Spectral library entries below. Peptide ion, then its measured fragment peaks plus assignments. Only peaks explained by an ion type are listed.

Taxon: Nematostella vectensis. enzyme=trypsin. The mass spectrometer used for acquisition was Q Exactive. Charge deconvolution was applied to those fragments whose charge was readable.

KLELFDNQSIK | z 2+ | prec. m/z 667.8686
m/z 101.071 intensité 12.5 immonium Q
m/z 101.108 intensité 5.3 a1
m/z 120.081 intensité 10.6 immonium F
m/z 129.102 intensité 66.9 y1-H2O
m/z 130.086 intensité 7.0 y1-NH3
m/z 147.113 intensité 10.7 y1
m/z 242.186 intensité 6.5 b2
m/z 260.198 intensité 4.7 y2
m/z 353.220 intensité 5.3 b3-H2O
m/z 371.228 intensité 5.0 b3
m/z 589.330 intensité 10.9 y5
m/z 704.356 intensité 8.4 y6
m/z 851.425 intensité 16.0 y7
m/z 964.508 intensité 16.3 y8
m/z 1075.537 intensité 9.7 b9
m/z 1093.553 intensité 27.9 y9
m/z 1206.635 intensité 16.2 y10
m/z 1334.728 intensité 100.0 prec
ID confidence: near certain

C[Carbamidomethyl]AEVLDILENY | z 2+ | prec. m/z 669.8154
m/z 102.056 intensité 31.8 immonium E
m/z 136.076 intensité 100.0 immonium Y
m/z 182.081 intensité 33.9 y1
m/z 232.075 intensité 13.7 b2
m/z 279.097 intensité 20.9 y2-NH3
m/z 296.124 intensité 18.6 y2
m/z 361.119 intensité 35.7 b3
m/z 460.185 intensité 17.4 b4
m/z 573.272 intensité 12.8 b5
m/z 688.300 intensité 49.6 b6
m/z 801.377 intensité 27.2 b7
ID confidence: near certain

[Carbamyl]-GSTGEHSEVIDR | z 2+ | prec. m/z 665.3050
m/z 110.072 intensité 9.4 immonium H
m/z 175.119 intensité 24.4 y1
m/z 271.103 intensité 6.2 b3-H2O
m/z 273.119 intensité 2.7 y2-NH3
m/z 290.146 intensité 4.9 y2
m/z 328.124 intensité 7.2 b4-H2O
m/z 346.135 intensité 2.8 b4
m/z 403.230 intensité 5.5 y3
m/z 502.299 intensité 7.8 y4
m/z 612.236 intensité 3.7 b6
m/z 631.341 intensité 5.9 y5
m/z 656.298 intensité 10.9 prec-H2O++
m/z 718.372 intensité 28.1 y6
m/z 837.422 intensité 5.6 y7-H2O
m/z 855.430 intensité 48.7 y7
m/z 966.456 intensité 4.4 y8-H2O
m/z 984.470 intensité 7.5 y8
m/z 1041.495 intensité 26.7 y9
m/z 1124.535 intensité 6.3 y10-H2O
m/z 1142.543 intensité 16.6 y10
m/z 1229.575 intensité 10.7 y11
m/z 1329.600 intensité 100.0 prec
ID confidence: very likely

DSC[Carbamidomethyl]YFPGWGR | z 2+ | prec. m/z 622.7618
m/z 120.081 intensité 15.3 immonium F
m/z 133.043 intensité 29.1 immonium C(cam)
m/z 136.076 intensité 28.5 immonium Y
m/z 159.091 intensité 8.7 immonium W
m/z 175.071 intensité 7.3 a2
m/z 203.066 intensité 5.8 b2
m/z 296.105 intensité 10.0 int C[Carbamidomethyl]Y-CO
m/z 324.101 intensité 8.1 int C[Carbamidomethyl]Y
m/z 345.086 intensité 28.0 b3-H2O
m/z 363.097 intensité 13.1 b3
m/z 475.241 intensité 7.9 y4
m/z 572.294 intensité 100.0 y5
m/z 719.360 intensité 41.5 y6
m/z 882.420 intensité 32.3 y7
ID confidence: near certain